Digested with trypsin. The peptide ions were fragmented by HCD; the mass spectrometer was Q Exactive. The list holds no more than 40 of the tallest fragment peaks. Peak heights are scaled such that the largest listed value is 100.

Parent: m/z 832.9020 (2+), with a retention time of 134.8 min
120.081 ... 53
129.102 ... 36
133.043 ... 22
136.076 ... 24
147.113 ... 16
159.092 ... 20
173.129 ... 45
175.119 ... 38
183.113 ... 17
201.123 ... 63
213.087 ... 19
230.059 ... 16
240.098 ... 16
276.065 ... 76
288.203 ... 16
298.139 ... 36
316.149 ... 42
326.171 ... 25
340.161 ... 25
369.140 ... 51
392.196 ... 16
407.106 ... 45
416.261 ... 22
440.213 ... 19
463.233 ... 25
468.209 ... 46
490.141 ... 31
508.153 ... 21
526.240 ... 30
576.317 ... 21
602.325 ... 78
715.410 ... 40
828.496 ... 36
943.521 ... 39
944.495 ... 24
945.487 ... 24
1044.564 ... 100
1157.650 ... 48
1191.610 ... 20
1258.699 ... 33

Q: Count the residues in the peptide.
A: The peptide is 14 residues long.

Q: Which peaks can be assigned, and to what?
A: y9 = 1044.564, y5 = 602.325, b2 = 276.065, y10 = 1157.650, b3 = 407.106, y6 = 715.410, y8 = 943.521, y1 = 175.119, y7 = 828.496, y11 = 1258.699, b4-H2O = 490.141, a1 = 133.043, y3 = 416.261, b4 = 508.153

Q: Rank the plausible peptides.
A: C(+57.02)DMTLTDLLGELQR [99%]
Likely co-fragmented peptide: LSDIDVFEFHEAFAGQILANMK (3+, m/z 832.42): y1 = 147.113, b2 = 201.123, b3 = 316.149, y3 = 392.196, y4 = 463.233, y5 = 576.317